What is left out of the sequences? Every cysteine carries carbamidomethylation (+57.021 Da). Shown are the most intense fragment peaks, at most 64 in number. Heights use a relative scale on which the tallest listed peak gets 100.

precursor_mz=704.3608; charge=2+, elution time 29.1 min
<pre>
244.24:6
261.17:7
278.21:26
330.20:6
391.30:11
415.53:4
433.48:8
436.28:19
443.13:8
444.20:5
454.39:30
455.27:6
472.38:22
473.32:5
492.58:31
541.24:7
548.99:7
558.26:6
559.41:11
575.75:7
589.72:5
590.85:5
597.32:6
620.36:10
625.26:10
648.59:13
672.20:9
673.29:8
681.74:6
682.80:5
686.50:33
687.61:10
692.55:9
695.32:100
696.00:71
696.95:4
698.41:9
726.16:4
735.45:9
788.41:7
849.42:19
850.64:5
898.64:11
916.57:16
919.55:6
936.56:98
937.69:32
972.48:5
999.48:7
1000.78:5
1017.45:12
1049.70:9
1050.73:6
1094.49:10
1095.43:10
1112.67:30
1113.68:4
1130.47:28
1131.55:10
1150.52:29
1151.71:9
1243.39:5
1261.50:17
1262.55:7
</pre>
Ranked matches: {"GTVTISNDGATIMK": "high"}
PTMs: none; Error: -0.3 ppm; Intensity explained: 66%; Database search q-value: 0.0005; Precursor neutral mass: 1406.707 Da; Order not shown by the fragments: G1-T2, G9-A10
What each peak is:
<pre>
244.24:6 [?]
261.17:7 [y2-NH3+]
278.21:26 [y2+]
330.20:6 [?]
391.30:11 [y3+]
415.53:4 [?]
433.48:8 [?]
436.28:19 [?]
443.13:8 [?]
444.20:5 [?]
454.39:30 [b5-H2O+]
455.27:6 [b5-H2O+ M+1]
472.38:22 [b5+]
473.32:5 [b5+ M+1]
492.58:31 [y4+]
541.24:7 [b6-H2O+]
548.99:7 [?]
558.26:6 [?]
559.41:11 [b6+]
575.75:7 [?]
589.72:5 [?]
590.85:5 [?]
597.32:6 [?]
620.36:10 [y6+]
625.26:10 [y12++]
648.59:13 [?]
672.20:9 [?]
673.29:8 [?]
681.74:6 [?]
682.80:5 [?]
686.50:33 [?]
687.61:10 [?]
692.55:9 [?]
695.32:100 [prec-H2O++]
696.00:71 [?]
696.95:4 [?]
698.41:9 [?]
726.16:4 [?]
735.45:9 [y7+]
788.41:7 [b8+]
849.42:19 [y8+]
850.64:5 [?]
898.64:11 [?]
916.57:16 [b10+]
919.55:6 [y9-NH3+]
936.56:98 [y9+]
937.69:32 [y9+ M+1]
972.48:5 [?]
999.48:7 [b11-H2O+]
1000.78:5 [?]
1017.45:12 [b11+]
1049.70:9 [y10+]
1050.73:6 [y10+ M+1]
1094.49:10 [?]
1095.43:10 [?]
1112.67:30 [b12-H2O+]
1113.68:4 [?]
1130.47:28 [b12+]
1131.55:10 [b12+ M+1]
1150.52:29 [y11+]
1151.71:9 [y11+ M+1]
1243.39:5 [?]
1261.50:17 [b13+]
1262.55:7 [b13+ M+1]
</pre>

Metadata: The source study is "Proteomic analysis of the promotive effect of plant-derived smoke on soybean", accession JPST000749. Cleaved with trypsin. Tandem mass spectra were obtained on LTQ Orbitrap. MS2 resolution: low (0.5 m/z tolerance).